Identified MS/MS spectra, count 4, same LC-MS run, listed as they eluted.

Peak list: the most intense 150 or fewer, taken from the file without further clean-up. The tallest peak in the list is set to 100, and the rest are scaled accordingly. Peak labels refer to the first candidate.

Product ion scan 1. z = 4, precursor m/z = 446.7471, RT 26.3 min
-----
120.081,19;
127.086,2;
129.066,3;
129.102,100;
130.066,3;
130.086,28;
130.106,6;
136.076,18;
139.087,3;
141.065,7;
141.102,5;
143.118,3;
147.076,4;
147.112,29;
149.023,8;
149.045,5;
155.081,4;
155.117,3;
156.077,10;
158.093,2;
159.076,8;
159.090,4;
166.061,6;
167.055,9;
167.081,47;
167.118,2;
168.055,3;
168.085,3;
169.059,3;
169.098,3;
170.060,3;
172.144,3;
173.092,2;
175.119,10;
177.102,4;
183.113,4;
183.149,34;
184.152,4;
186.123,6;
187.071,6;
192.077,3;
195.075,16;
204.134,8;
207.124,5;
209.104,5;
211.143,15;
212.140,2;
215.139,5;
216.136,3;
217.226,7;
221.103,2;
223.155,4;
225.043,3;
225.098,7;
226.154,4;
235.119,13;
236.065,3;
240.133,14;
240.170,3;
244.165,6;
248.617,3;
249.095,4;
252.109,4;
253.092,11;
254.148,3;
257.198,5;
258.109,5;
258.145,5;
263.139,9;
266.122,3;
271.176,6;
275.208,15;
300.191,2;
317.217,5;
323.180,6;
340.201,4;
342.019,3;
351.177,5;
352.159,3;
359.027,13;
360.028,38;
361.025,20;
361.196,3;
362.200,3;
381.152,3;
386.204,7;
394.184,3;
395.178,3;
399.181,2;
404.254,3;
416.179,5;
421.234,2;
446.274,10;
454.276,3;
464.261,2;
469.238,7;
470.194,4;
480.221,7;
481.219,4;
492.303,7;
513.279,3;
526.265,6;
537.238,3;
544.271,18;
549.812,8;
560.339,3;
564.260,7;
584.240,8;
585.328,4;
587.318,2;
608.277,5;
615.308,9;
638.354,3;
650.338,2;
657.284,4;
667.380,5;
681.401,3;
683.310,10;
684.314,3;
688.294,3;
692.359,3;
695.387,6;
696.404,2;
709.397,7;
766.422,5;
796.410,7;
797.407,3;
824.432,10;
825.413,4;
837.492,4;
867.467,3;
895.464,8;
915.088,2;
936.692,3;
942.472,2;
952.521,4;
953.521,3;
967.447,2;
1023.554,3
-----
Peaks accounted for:
127.086,b3-18^2
129.102,y1-18
130.086,y1-17
130.106,y1-18+i
147.112,y1
172.144,a2
183.113,b2-17
254.148,b3-17
257.198,y2-18
271.176,b3
275.208,y2
386.204,b4
404.254,y3
469.238,b5-18
492.303,y9^2
526.265,b6-18
544.271,b6
549.812,y10^2
585.328,y11^2
587.318,a7
615.308,b7
Shortlist:
* KAADTGAADAVRGPVEKK (prob. 99%)
Backbone bonds with an ion: 9 of 17
Order not shown by the fragments: K1-A3, T5-G6, A10-V15

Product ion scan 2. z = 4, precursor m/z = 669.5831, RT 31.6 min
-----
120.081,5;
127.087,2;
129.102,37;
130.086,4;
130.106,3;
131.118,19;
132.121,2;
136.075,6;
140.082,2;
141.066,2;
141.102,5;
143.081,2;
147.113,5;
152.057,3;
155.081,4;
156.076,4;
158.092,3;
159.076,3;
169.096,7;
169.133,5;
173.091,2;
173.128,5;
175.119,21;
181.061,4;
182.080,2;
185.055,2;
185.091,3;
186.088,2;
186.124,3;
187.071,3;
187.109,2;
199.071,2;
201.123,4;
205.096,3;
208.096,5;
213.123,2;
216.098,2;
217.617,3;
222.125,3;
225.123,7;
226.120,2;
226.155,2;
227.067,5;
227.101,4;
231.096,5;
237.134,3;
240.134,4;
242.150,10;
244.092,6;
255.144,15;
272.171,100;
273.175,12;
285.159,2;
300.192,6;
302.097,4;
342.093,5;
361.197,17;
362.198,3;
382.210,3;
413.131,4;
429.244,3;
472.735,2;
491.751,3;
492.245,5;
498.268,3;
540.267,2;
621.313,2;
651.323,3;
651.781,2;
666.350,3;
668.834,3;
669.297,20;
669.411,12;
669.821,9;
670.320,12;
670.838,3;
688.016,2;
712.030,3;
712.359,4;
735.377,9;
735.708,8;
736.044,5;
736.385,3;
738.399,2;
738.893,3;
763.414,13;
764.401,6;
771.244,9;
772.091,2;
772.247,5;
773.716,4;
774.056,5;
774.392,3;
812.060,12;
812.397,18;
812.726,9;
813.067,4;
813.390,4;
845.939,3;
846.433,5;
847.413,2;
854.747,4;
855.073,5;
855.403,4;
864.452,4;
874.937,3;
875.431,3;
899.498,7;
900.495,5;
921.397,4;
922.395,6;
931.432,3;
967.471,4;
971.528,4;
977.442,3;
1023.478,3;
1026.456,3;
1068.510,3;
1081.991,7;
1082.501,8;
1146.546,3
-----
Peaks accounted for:
127.087,int. GP-28
141.066,int. AS-18
141.102,int. PA-28
143.081,int. AA
155.081,int. GP
158.092,y1-17
159.076,int. AS
169.096,int. PA
175.119,y1
187.071,int. DA
216.098,int. SQ
225.123,b2-17
227.101,int. PE
242.150,b2
244.092,int. QD
255.144,y2-17
272.171,y2
273.175,y2+i
285.159,y5^2
302.097,int. DDA
382.210,y7^2
492.245,int. PPAPE
498.268,y4
666.350,y6
688.016,y19^3
735.377,y21^3
735.708,y21^3+i
736.044,y21^3+2i
763.414,y7
773.716,y22^3
774.056,y22^3+i
774.392,y22^3+2i
812.060,y23^3
812.397,y23^3+i
812.726,y23^3+2i
813.067,y23^3+3i
845.939,y16^2
846.433,y8-18
854.747,y24^3
864.452,y8
967.471,b9-18
Shortlist:
* IQDDAASQRSENSGPVRTPPAPEPR (prob. 99%)
Backbone bonds with an ion: 13 of 24
Order not shown by the fragments: S7-R9, S10-R17, P22-E23

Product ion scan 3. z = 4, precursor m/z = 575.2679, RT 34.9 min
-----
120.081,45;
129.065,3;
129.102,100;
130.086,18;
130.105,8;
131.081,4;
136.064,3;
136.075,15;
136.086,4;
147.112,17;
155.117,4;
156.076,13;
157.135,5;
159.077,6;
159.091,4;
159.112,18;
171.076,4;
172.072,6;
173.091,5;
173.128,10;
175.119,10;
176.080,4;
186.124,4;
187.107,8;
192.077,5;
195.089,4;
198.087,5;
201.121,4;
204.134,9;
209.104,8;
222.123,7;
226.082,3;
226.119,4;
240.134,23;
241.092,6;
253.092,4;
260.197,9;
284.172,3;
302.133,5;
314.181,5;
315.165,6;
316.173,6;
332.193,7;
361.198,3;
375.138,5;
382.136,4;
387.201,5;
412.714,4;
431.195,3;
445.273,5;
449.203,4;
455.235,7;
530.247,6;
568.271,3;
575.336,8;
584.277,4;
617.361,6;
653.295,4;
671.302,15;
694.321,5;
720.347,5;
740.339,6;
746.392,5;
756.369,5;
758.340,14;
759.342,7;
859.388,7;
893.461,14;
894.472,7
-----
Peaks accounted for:
120.081,Imm-F
129.102,y1-18
130.086,y1-17
130.105,y1-18+i
147.112,y1
172.072,b2
241.092,b3-18
284.172,y2
455.235,y4
584.277,y5
653.295,b19^3
671.302,y6
758.340,y7
759.342,y7+i
859.388,y8
Shortlist:
* NGSALDHRGPEASFTSSENGHK (prob. 90%)
Backbone bonds with an ion: 9 of 21
Order not shown by the fragments: N1-G2, S3-F14

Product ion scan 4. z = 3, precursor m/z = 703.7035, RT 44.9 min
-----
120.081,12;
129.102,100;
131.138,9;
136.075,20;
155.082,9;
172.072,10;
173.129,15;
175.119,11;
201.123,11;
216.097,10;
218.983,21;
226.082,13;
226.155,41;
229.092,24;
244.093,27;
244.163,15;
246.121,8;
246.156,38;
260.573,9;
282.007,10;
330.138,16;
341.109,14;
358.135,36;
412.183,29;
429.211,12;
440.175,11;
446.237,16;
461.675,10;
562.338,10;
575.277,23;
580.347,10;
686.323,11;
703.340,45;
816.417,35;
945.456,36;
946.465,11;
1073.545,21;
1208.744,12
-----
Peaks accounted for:
155.082,int. GP
172.072,int. GN
173.129,int. SL-28
175.119,y1
201.123,int. SL
216.097,int. NE-28
226.082,int. NE-18
226.155,int. PK
229.092,b3
244.093,int. NE
246.156,y2
330.138,a4
341.109,b4-17
358.135,b4
429.211,y4-17
440.175,b5-17
446.237,y4
575.277,y5
580.347,int. PKGPSL
686.323,y6-17
816.417,y7
945.456,y8
946.465,y8+i
1073.545,y9
Shortlist:
* GGNEVPKGPSLKEIQEAEAR (prob. 90%)
Backbone bonds with an ion: 9 of 19
Order not shown by the fragments: G1-N3, V5-L11, I14-Q15, A17-E18

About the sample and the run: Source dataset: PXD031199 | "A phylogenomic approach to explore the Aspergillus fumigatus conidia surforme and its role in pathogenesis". Sample details: material: conidial surface peptides (trypsin shaving); medium: potato dextrose agar. For digestion, trypsin was used. Measurements were performed with Q Exactive HF as the instrument.